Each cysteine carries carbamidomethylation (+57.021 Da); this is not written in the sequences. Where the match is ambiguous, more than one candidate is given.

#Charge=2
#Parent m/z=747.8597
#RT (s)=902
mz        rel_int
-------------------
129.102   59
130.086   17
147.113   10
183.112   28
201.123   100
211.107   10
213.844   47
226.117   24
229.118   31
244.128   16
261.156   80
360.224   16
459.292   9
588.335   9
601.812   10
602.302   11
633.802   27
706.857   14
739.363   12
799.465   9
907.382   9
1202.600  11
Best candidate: EVSSNDM(+15.99)KEVVNK
Reliability: very high
PTMs: oxidation on M7
Molecular formula: C60H103N17O25S
Calculated mass: 1493.7032 Da
Mass error: +1.1 ppm
Share of listed intensity explained: 74%
Bond coverage: 6 of 12
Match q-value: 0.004
Source protein: Small ribosomal subunit protein eS1 (DPMN_115966, A0A9D4KNV9)
Location: 175-187
Precursor neutral mass: 1493.705 Da
Residues the ladder does not order: E1-V2, S3-K8
Assignments:
- a2, 201.12
- y2, 261.16
- y1-H2O, 129.10
- b2, 229.12
- y11²⁺, 633.80
- y1-NH3, 130.09
- y2-NH3, 244.13
- y3, 360.22
- y11-CH4SO, 1202.60
- y1, 147.11
- b2-H2O, 211.11
- y7-CH4SO, 799.47
- y4, 459.29
- b8, 907.38
- y5, 588.34

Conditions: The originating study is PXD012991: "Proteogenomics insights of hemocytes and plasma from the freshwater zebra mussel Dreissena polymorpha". The sample was obtained from Dreissena polymorpha. The proteins were cleaved with trypsin. MS instrument: Q Exactive.